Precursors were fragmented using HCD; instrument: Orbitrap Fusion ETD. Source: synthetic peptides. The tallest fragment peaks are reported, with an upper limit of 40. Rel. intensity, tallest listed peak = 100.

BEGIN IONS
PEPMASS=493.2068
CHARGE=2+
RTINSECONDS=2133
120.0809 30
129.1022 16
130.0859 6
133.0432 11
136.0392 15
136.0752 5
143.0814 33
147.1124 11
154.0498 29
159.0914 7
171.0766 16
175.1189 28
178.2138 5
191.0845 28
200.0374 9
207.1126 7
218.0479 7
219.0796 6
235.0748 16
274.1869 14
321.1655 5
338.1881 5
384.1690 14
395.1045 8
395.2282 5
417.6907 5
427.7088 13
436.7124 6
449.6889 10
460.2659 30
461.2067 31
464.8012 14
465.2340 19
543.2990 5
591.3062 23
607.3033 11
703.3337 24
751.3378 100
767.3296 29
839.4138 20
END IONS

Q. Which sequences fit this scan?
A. SM[Oxidation]C[Carbamidomethyl]MWVR
Posterior probability: 95%

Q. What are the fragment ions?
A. 133.04 is Imm-C(cam); 159.09 is Imm-W; 171.08 is b2-CH4SO; 175.12 is y1; 235.07 is b2; 274.19 is y2; 395.10 is b3; 417.69 is y6-CH4SO++; 449.69 is y6++; 460.27 is y3; 461.21 is p-CH4SO++; 591.31 is y4; 751.34 is y5